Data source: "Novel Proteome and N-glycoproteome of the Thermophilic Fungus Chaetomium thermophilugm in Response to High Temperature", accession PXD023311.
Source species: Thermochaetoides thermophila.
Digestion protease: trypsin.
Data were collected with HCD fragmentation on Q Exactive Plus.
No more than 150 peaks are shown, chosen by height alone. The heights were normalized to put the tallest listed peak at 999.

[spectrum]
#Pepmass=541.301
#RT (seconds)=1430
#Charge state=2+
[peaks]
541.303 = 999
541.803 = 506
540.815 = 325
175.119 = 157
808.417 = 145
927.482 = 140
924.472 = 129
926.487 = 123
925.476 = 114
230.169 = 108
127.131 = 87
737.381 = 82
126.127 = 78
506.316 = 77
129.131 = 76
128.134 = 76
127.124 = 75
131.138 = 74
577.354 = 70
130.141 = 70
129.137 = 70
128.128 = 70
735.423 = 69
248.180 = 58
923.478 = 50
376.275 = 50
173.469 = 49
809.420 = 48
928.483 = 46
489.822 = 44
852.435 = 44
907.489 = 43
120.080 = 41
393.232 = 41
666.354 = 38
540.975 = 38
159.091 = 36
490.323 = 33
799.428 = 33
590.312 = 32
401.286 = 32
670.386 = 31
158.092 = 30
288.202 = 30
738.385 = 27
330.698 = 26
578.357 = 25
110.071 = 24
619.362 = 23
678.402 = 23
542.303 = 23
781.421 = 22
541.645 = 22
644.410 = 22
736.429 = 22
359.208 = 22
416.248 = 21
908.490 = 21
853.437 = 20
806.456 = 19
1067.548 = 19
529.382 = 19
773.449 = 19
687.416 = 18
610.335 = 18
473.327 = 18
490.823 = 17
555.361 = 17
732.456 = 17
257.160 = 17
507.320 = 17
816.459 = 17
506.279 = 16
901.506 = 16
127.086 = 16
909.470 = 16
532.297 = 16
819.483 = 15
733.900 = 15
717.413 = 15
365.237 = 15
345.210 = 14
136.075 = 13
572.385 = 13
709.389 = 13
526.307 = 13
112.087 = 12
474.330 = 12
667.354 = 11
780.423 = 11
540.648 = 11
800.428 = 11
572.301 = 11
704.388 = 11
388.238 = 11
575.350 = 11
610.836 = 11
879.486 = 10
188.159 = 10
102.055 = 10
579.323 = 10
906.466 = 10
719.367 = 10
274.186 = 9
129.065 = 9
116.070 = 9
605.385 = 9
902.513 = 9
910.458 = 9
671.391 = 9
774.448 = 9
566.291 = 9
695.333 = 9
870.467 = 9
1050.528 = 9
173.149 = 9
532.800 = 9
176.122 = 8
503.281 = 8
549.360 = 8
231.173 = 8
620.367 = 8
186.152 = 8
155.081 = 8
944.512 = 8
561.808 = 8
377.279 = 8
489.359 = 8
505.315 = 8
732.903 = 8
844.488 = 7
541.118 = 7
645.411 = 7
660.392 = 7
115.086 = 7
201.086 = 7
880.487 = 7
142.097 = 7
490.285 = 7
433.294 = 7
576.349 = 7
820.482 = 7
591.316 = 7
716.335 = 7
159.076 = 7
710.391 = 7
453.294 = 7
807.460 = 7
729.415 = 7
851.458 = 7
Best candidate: (tmt)-WSSFAVR
Confidence in the match: 99%
Elemental formula: C48[13C]4H77N12[15N]O12; Calculated monoisotopic mass: 1080.5919 Da; Matched intensity: 55%; Cleavages seen: 6 of 6; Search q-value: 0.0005; Protein match: Carboxy-cis,cis-muconate cyclase-like protein (CTHT_0043430, G0S8U3); Residues: 63-69; Organism: Chaetomium thermophilum; Measured neutral mass: 1080.587 Da; Order taken from the database: none
Peaks accounted for: 112.087 -> immonium R-NH3; 120.080 -> immonium F; 126.127 -> reporter ion; 127.124 -> reporter ion; 127.131 -> reporter ion; 128.128 -> reporter ion; 128.134 -> reporter ion; 129.131 -> reporter ion; 129.137 -> reporter ion; 130.141 -> reporter ion; 131.138 -> reporter ion; 158.092 -> y(1)-NH3; 159.091 -> immonium W; 175.119 -> y(1); 176.122 -> y(1) 13C; 230.169 -> tag ion; 231.173 -> tag ion 13C; 257.160 -> y(2)-NH3; 274.186 -> y(2); 416.248 -> b(1); 503.281 -> b(2); 532.297 -> precursor-H2O++; 532.800 -> precursor-H2O++ 13C; 541.303 -> precursor++; 541.803 -> precursor++ 13C; 542.303 -> precursor++ 13C2; 572.301 -> b(3)-H2O; 579.323 -> y(5); 590.312 -> b(3); 591.316 -> b(3) 13C; 666.354 -> y(6); 667.354 -> y(6) 13C; 709.389 -> a(4); 710.391 -> a(4) 13C; 719.367 -> b(4)-H2O; 737.381 -> b(4); 738.385 -> b(4) 13C; 780.423 -> a(5); 808.417 -> b(5); 809.420 -> b(5) 13C; 879.486 -> a(6); 880.487 -> a(6) 13C; 907.489 -> b(6); 908.490 -> b(6) 13C